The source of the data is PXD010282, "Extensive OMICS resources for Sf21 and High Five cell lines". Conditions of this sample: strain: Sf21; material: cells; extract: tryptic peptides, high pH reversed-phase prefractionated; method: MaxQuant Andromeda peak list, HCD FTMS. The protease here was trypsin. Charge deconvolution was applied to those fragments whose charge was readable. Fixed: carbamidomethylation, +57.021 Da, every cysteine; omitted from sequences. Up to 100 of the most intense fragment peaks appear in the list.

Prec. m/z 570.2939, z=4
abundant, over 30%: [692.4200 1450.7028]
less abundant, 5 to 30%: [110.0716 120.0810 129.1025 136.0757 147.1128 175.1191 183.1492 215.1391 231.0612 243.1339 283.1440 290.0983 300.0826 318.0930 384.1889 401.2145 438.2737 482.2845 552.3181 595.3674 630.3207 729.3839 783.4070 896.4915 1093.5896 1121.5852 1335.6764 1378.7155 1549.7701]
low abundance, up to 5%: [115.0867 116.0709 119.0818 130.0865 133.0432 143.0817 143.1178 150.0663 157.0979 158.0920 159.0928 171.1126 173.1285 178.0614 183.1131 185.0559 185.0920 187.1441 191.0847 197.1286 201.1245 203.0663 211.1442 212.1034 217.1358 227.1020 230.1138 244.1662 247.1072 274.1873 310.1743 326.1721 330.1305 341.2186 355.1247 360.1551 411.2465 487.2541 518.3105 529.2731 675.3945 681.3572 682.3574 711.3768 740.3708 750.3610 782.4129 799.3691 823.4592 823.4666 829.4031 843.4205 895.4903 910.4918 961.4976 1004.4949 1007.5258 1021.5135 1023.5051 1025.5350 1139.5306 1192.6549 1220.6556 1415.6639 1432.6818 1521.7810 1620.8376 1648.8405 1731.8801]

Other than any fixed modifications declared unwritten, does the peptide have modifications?
No modification to report.

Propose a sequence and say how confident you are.
GRGENPRPGTVVDDVVTQPER (99%)

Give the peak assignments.
158.0920 = y1-NH3; 175.1191 = y1; 330.1305 = int. VDD; 384.1889 = y3-NH3; 401.2145 = y3; 529.2731 = y4; 630.3207 = y5; 711.3768 = y6-H2O; 729.3839 = y6; 750.3610 = b7-NH3; 1093.5896 = a11; 1121.5852 = b11; 1192.6549 = a12; 1220.6556 = b12; 1335.6764 = b13; 1432.6818 = b14-H2O; 1450.7028 = b14; 1521.7810 = a15; 1549.7701 = b15; 1620.8376 = a16; 1648.8405 = b16; 1731.8801 = b17-H2O

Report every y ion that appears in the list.
y1, y3, y4, y5 and y6.

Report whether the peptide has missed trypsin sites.
It contains 1, located after R2.